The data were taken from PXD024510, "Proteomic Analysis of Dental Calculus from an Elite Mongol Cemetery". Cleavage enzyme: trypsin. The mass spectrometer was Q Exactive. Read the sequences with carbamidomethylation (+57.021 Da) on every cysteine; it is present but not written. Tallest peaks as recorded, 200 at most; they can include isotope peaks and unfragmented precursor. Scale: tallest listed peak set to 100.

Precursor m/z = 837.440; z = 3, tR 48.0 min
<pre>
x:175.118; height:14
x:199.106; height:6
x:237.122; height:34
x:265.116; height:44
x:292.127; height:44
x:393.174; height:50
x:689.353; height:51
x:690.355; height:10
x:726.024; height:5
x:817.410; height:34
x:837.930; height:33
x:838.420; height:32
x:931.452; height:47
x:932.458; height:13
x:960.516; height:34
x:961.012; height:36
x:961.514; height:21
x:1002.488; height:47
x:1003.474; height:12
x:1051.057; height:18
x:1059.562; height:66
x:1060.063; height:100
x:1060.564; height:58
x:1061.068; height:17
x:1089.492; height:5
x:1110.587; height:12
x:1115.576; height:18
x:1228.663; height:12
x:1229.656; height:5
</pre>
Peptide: GAYTPTPAVSHSILLANGAGTEAGVR
Confidence in the match: strong
Other contenders: n/a
Mods: none | Calculated monoisotopic mass: 2509.2925 Da | Share of listed intensity explained: 89% | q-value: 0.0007 | Precursor neutral mass: 2509.298 Da
Interpreted peaks:
175.12	y1 +R
689.35	y7
817.41	y9 +GA
931.45	y10 +N
1002.49	y11 +A
1115.58	y12 +L
1228.66	y13 +L
960.52	y20++
1059.56	y22++ +PT
292.13	b3 +GAY
393.17	b4 +T
1051.06	y22-NH3++
199.11	int TP
237.12	int YT-CO
265.12	int YT
690.36	y7 13C
932.46	y10 13C
961.01	y20++ 13C
961.51	y20++ 13C2
1060.06	y22++ 13C
1060.56	y22++ 13C2
1061.07	y22++ 13C3
1229.66	y13 13C